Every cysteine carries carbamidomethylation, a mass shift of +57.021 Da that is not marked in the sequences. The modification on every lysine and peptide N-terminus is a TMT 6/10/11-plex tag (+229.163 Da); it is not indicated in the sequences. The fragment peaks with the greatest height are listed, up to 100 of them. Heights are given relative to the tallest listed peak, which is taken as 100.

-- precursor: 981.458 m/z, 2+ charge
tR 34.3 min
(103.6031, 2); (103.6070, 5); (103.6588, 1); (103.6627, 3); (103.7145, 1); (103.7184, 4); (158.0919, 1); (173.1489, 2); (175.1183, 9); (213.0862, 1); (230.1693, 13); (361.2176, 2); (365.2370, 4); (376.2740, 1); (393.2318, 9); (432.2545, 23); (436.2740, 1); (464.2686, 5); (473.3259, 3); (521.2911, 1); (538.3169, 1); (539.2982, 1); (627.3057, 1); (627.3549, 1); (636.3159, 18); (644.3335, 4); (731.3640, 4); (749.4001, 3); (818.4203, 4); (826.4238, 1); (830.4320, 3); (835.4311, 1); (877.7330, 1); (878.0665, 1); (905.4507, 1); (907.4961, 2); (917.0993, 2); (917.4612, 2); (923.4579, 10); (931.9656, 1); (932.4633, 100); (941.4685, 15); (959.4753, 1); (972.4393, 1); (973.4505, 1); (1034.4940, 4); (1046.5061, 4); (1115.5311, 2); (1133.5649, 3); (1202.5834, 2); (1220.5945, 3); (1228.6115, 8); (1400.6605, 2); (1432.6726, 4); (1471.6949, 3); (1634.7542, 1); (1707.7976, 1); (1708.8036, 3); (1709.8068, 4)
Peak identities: y1-NH3 158.0919; y1 175.1183; internal-PD 213.0862; intact tag 230.1693; y3 361.2176; a1 365.2370; b1 393.2318; y4 432.2545; a2 436.2740; b2 464.2686; b3 521.2911; y6-NH3 627.3057; b4 636.3159; y6 644.3335; y7 731.3640; b5 749.4001; b6-H3PO4 818.4203; y8 830.4320; b7-H3PO4 905.4507; prec-H3PO4²⁺ 932.4633; y9-H2O 941.4685; y9 959.4753; prec-H2O²⁺ 972.4393; b8-H3PO4 1034.4940; y10 1046.5061; y11-H3PO4 1115.5311; b9-H3PO4 1133.5649; b10-H3PO4 1220.5945; y12-H3PO4 1228.6115; y14-H3PO4 1400.6605; b12-H3PO4 1432.6726; y15-H3PO4 1471.6949
Matches:
- YAGDLS[+79.9663]SEVSPDASVR - very high, 98%
Modifications: phosphorylation on S6
Theoretical neutral mass: 1960.8982 Da
Bond coverage: 13 of 15

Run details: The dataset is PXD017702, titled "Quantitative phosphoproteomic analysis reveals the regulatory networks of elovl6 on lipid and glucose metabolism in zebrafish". Source species: Danio rerio. Recorded for this sample: material: liver; extract: IMAC phosphopeptide enrichment; tmt mix: wild type and elovl6 knockout livers. The peptides come from proteins digested with trypsin. Data were collected with HCD fragmentation on Q Exactive Plus.